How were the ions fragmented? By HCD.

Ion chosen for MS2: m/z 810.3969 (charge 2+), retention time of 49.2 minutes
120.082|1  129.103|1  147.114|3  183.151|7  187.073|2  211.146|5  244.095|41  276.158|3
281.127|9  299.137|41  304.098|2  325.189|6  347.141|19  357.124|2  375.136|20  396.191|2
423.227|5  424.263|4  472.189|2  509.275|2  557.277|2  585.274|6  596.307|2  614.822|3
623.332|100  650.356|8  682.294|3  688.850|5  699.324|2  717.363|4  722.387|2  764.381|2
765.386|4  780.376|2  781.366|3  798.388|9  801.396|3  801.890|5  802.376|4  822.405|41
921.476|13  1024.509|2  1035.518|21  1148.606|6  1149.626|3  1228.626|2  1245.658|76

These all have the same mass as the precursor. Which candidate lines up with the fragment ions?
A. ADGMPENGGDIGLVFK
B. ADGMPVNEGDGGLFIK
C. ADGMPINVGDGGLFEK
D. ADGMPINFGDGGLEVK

C, i.e. ADGMPINVGDGGLFEK. Per candidate, the matched b and y ions number 10 for A, 10 for B, 20 for C and 14 for D.

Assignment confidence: 99%
Assignments: immonium F = 120.082, y1-H2O = 129.103, y1 = 147.114, int PI-CO = 183.151, b2 = 187.073, int PI = 211.146, b3 = 244.095, y2 = 276.158, int DGM = 304.098, int PIN = 325.189, a4 = 347.141, b4-H2O = 357.124, b4 = 375.136, y3 = 423.227, b5 = 472.189, a6 = 557.277, b6 = 585.274, int PINVGD = 596.307, y12-NH3++ = 614.822, y12++ = 623.332, y6 = 650.356, b7-NH3 = 682.294, y13++ = 688.850, b7 = 699.324, y14++ = 717.363, y7 = 765.386, b8-H2O = 780.376, b8-NH3 = 781.366, b8 = 798.388, precursor-H2O++ = 801.396, precursor-NH3++ = 801.890, y8 = 822.405, y9 = 921.476, y10 = 1035.518, y11 = 1148.606, y12-NH3 = 1228.626, y12 = 1245.658